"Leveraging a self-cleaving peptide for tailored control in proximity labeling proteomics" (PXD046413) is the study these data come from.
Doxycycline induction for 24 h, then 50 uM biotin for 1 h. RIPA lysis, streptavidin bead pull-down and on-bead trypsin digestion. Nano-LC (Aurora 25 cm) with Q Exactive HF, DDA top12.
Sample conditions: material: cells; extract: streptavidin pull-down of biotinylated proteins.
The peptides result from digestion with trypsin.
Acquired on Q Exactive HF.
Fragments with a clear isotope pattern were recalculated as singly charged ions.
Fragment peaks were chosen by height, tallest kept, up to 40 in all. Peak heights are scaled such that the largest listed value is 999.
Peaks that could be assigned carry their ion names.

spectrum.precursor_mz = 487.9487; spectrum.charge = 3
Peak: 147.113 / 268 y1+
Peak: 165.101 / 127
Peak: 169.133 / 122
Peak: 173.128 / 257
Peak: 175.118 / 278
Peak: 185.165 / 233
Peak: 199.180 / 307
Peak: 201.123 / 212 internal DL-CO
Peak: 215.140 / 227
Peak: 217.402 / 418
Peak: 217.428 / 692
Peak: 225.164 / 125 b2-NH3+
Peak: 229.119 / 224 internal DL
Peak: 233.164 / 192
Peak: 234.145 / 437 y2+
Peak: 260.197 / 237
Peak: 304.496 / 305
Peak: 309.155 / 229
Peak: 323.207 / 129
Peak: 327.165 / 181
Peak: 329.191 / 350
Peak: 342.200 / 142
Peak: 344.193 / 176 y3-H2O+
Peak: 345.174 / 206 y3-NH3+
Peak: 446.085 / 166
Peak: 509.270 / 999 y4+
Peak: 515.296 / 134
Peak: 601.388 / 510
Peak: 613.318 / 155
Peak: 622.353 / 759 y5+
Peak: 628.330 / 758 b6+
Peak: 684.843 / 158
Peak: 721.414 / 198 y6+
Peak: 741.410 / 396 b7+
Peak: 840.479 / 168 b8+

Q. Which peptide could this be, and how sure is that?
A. KLEAADLVIFQSK
Assignment confidence: 0.99

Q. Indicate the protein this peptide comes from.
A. Isoform 3 of NAD(P)H dehydrogenase [quinone] 1 (NQO1, P15559-3), residues 91 to 103.

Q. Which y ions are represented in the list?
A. y1, y2, y4, y5 and y6.

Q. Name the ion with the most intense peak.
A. Ion: y4+. m/z: 509.270. Corresponds to the last 4 residues (FQSK), charge 1+.